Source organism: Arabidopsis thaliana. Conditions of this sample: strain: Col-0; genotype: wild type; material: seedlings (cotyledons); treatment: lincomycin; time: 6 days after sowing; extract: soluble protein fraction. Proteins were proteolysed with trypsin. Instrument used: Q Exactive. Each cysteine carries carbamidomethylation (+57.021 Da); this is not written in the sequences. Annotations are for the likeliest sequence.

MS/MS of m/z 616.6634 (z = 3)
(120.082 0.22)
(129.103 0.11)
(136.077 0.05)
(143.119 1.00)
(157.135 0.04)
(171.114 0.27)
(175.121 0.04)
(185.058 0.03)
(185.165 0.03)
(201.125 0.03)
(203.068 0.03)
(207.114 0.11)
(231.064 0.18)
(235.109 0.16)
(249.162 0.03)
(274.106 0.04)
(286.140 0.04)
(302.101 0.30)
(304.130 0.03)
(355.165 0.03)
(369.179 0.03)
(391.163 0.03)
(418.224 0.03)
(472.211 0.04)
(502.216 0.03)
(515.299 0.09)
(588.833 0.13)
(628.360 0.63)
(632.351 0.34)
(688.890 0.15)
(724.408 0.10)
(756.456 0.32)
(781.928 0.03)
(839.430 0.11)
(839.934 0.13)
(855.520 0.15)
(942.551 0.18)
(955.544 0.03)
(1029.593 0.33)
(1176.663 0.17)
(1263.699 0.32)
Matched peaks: {"y1 +R": 175.12, "y3 +WG": 418.22, "y5 +PI": 628.36, "y6 +K": 756.46, "y7 +V": 855.52, "y8 +S": 942.55, "y9 +S": 1029.59, "y9++": 515.30, "y10 +F": 1176.66, "y10++": 588.83, "y11 +S": 1263.70, "y11++": 632.35, "y12++ +I": 688.89, "y13++ +A": 724.41, "y14++ +D": 781.93, "y15++ +D": 839.43, "b2 +GL": 171.11, "b3 +D": 286.14, "b5 +DA": 472.21, "a2": 143.12, "internal IS": 201.13, "internal DD-CO": 203.07, "internal SF-CO": 207.11, "internal DD": 231.06, "internal SF": 235.11, "internal DDA": 302.10, "immonium F": 120.08, "y15++ isotope": 839.93}
Match: GLDDAISFSSVKPIWGR [99%]
Formula: C84H130N22O25
Error: +5.7 ppm
Explained intensity: 91%
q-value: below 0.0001